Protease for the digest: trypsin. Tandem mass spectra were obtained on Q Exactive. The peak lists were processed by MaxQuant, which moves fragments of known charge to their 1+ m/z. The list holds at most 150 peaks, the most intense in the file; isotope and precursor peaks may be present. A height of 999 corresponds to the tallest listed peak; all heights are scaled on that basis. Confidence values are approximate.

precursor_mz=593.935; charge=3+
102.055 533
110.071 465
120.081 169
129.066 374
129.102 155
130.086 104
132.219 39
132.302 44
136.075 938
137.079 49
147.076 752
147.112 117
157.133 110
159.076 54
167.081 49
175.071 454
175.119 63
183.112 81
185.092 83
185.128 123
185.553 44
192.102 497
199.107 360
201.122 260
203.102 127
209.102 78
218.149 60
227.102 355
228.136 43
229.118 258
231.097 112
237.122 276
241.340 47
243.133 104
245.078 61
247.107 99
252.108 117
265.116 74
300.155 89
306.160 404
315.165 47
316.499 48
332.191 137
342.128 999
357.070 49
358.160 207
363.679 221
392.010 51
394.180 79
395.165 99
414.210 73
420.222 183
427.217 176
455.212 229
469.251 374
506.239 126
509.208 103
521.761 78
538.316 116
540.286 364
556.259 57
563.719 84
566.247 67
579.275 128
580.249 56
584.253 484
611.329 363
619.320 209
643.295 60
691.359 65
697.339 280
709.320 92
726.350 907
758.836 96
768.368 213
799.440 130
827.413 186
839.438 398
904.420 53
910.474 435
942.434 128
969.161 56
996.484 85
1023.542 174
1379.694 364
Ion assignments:
175.12 y1
306.16 y2
506.24 y4
619.32 y5
827.41 y7
414.21 y7++
942.43 y8
643.30 y11++
265.12 b2
209.10 y3-H2O++
247.11 b2-H2O
237.12 a2
102.06 immonium E
110.07 immonium H
136.08 immonium Y
137.08 immonium Y isotope
Candidates:
* YTTEEDVDHAIAEMR (confidence 99%)
Modifications: none
Formula: C74H114N20O29S
Intensity explained: 22%
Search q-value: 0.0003
Measured neutral mass: 1778.783 Da
Order not fixed by the main ion series: Y1-T2, T3-E4, E5-V7, H9-A10, A12-E13